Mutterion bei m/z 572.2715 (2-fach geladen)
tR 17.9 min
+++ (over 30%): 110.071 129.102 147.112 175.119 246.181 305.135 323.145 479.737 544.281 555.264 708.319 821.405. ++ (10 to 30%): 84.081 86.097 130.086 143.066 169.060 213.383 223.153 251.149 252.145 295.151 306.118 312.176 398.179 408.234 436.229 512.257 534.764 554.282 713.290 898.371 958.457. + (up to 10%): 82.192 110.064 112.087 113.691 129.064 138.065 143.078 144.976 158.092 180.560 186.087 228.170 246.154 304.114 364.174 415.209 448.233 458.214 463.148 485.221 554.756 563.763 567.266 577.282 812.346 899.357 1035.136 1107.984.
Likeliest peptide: GQHIMESDVK
Chance of being right: 90%
Modifications: none | Formula: C47H78N14O17S | Precursor mass error: -9.2 ppm | Neutral mass: 1142.528 Da | Peptide ends: one end was not made by the enzyme | Residues the ladder does not order: G1-Q2, S7-D8
Fragment annotation: 84.081 (immonium K-NH3) | 86.097 (immonium L/I) | 110.071 (immonium H) | 129.102 (y1-H2O) | 130.086 (y1-NH3) | 147.112 (y1) | 158.092 (a2) | 169.060 (b2-NH3) | 186.087 (b2) | 223.153 (internal HI-CO) | 228.170 (y2-H2O) | 246.181 (y2) | 251.149 (internal HI) | 295.151 (a3) | 305.135 (b3-H2O) | 306.118 (b3-NH3) | 323.145 (b3) | 408.234 (a4) | 436.229 (b4) | 448.233 (y4) | 463.148 (internal MESD) | 479.737 (y8(2+)) | 534.764 (y9-H2O(2+)) | 563.763 (precursor-NH3(2+)) | 567.266 (b5) | 577.282 (y5) | 708.319 (y6) | 821.405 (y7) | 898.371 (b8) | 958.457 (y8)

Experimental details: organism=Maribacter sp. MAR_2009_72. The sample: strain: MAR_2009_72 (DSM 29384); material: cells; medium: HaHa_100V with 0.3 g/L casamino acids; treatment: galactose; dose: 2 g/L; time: harvest at OD600 0.25. Proteins were subjected to digestion with trypsin. Instrument: Q Exactive HF; fragmentation: HCD.